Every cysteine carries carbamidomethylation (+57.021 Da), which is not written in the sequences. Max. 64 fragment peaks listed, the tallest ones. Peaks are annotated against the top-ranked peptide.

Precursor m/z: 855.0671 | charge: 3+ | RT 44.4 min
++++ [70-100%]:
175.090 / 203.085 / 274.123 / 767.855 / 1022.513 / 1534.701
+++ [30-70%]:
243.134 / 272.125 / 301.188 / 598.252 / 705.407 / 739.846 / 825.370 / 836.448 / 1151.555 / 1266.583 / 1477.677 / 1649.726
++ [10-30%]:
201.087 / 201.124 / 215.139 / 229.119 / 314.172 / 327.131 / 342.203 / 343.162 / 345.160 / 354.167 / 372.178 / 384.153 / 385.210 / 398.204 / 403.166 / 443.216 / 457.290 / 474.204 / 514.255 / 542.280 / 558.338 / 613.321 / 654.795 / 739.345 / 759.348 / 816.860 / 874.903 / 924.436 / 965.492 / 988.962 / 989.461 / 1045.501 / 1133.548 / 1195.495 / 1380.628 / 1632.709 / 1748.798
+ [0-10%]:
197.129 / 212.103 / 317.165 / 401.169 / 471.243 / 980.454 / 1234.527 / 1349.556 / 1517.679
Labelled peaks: 175.090 a2 | 201.087 int. AE | 201.124 int. EV-28 | 203.085 b2 | 212.103 int. PN | 215.139 int. EI-28 | 229.119 int. EV | 243.134 int. EI | 272.125 int. AAE | 274.123 b3 | 301.188 y3 | 314.172 int. AEI | 317.165 a4 | 327.131 int. PND | 342.203 int. IEV | 345.160 b4 | 354.167 int. EIE-18 | 372.178 int. EIE | 384.153 int. DGPN | 385.210 int. AAEI | 403.166 int. MAAE | 443.216 int. AEIE | 457.290 y4 | 471.243 int. EIEV | 474.204 b5 | 558.338 y5 | 705.407 y6 | 739.345 y13(2+) | 739.846 y13(2+) 13C | 759.348 y14-17(2+) | 767.855 y14(2+) | 816.860 y15-17(2+) | 825.370 y15(2+) | 836.448 y7 | 874.903 y16(2+) | 924.436 y17(2+) | 965.492 y8 | 980.454 y18-17(2+) | 988.962 y18(2+) | 989.461 y18(2+) 13C | 1022.513 y9 | 1045.501 y19(2+) | 1133.548 y10-18 | 1151.555 y10 | 1266.583 y11 | 1380.628 y12 | 1477.677 y13 | 1517.679 y14-17 | 1534.701 y14 | 1632.709 y15-17 | 1649.726 y15 | 1748.798 y16
Proposed peptide: AMAAEIEVVDGPNDEGEMFTRPGK
How sure: 99%
Mods: none | Chemical formula: C108H171N29O39S2 | Calculated mass: 2562.1730 Da | Error: +2.5 ppm | Cleavages seen: 20 of 23 | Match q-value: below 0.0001 | Observed mass: 2562.179 Da | Stretches of unproven order: A1-M2, P22-K24

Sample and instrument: The sample was prepared from Arabidopsis thaliana. Experimental condition: material: whole seedlings; time: 11 days old. The digest was prepared with trypsin. These are HCD spectra acquired on Orbitrap Fusion Lumos.